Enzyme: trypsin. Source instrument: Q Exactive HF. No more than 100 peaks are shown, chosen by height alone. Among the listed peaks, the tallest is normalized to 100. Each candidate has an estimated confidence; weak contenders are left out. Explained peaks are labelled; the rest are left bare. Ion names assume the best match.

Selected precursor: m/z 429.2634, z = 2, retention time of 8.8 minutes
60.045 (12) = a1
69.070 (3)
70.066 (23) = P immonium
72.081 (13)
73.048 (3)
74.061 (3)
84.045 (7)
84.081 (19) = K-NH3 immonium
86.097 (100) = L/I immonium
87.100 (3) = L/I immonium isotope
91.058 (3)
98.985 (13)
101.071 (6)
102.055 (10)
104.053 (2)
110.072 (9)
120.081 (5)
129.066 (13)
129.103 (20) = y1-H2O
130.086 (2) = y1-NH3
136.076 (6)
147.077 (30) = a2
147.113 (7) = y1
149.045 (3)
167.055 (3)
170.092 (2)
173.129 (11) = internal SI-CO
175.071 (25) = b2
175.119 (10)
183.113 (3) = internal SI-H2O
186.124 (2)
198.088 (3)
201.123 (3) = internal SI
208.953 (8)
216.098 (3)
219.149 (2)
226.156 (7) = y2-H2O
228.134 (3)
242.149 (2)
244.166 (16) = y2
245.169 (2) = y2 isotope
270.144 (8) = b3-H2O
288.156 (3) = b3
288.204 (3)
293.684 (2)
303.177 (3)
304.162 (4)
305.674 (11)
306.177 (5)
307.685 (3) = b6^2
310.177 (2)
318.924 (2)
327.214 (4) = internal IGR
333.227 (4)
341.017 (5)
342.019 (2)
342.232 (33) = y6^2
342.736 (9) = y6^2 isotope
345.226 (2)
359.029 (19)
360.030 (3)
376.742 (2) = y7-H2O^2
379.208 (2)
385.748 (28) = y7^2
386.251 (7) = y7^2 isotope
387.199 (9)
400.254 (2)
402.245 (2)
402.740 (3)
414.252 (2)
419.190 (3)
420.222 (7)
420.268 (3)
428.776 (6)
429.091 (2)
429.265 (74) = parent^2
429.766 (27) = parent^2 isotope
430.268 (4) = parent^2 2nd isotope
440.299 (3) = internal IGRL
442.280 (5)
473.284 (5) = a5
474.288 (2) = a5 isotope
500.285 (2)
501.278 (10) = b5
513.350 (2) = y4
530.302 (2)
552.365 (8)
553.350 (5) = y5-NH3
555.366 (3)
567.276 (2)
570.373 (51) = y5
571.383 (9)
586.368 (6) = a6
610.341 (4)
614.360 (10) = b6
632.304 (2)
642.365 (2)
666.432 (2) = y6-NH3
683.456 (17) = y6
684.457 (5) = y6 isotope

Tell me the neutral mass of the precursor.
856.512 Da; that is (m/z − 1.00728) times 2.

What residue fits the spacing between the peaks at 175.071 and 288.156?
The gap is 113.085, which matches leucine or isoleucine (L/I), residue mass 113.084.

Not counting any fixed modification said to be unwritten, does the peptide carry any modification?
Negative.

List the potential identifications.
SSIGRLPK (near certain, 99%)